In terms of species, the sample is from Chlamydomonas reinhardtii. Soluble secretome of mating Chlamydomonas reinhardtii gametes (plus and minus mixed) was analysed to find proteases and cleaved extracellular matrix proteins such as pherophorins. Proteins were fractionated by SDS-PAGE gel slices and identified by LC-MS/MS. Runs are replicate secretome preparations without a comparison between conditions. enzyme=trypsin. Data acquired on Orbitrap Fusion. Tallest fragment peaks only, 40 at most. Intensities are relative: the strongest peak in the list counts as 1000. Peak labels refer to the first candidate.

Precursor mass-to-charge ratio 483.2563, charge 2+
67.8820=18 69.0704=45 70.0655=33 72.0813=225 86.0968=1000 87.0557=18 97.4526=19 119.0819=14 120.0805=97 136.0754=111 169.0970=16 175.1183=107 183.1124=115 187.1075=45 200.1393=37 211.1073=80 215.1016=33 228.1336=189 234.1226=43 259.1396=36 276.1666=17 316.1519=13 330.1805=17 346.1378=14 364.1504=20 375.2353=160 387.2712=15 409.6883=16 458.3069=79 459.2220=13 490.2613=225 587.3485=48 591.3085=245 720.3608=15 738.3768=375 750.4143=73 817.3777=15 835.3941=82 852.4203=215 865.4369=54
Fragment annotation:
175.1183 y1
276.1666 y2
375.2353 y3
490.2613 y4
591.3085 y5
738.3768 y6
852.4203 y7
228.1336 b2
259.1396 y2-NH3
720.3608 y6-H2O
835.3941 y7-NH3
211.1073 b2-NH3
459.2220 b4-NH3
200.1393 a2
187.1075 int DV-CO
215.1016 int DV
316.1519 int TDV
346.1378 int FTD-H2O
364.1504 int FTD
72.0813 imm(V)
86.0968 imm(L/I)
87.0557 imm(N)
120.0805 imm(F)
Hits:
* INFTDVTR, probability 99%
Modified residues: none | Chemical formula: C42H68N12O14 | Precursor error: +0.3 ppm | Matched intensity: 82% | Bond coverage: 7 of 7 | Taxon: Chlamydomonas reinhardtii | Order not shown by the fragments: none